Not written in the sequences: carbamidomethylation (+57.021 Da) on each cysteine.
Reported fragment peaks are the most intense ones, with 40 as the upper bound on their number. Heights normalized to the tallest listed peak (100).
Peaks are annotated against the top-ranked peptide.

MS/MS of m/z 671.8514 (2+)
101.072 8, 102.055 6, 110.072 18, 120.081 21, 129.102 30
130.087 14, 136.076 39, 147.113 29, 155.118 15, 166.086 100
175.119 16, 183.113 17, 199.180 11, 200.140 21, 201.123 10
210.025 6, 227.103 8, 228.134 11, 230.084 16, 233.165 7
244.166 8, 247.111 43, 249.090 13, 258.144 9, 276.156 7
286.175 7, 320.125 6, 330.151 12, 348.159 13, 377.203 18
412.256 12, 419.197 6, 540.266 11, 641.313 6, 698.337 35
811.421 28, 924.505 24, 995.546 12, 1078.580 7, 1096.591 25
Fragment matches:
mz,ion
147.113,y1 +K
276.156,y2 +E
377.203,y3 +T
540.266,y4 +Y
641.313,y5 +T
698.337,y6 +G
811.421,y7 +L
924.505,y8 +L
995.546,y9 +A
1096.591,y10 +T
247.111,b2 +VM[Oxidation]
348.159,b3 +T
419.197,b4 +A
129.102,y1-H2O
130.087,y1-NH3
258.144,y2-H2O
1078.580,y10-H2O
183.113,b2-CH4SO
330.151,b3-H2O
249.090,int M[Oxidation]T
286.175,int TAL
320.125,int M[Oxidation]TA
102.055,Imm-E
136.076,Imm-Y
Top candidate: VM[Oxidation]TALLGTYTEK
Certainty: 99%
Other possibilities: none
Mods: oxidation on M2; Elemental formula: C59H99N13O20S; Species: Caenorhabditis elegans; Order not shown by the fragments: V1-M2

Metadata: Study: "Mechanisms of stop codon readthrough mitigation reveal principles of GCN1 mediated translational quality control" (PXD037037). The study covers Caenorhabditis elegans and Homo sapiens. Cleaved with trypsin. MS2 spectra: HCD, acquired on Q Exactive HF.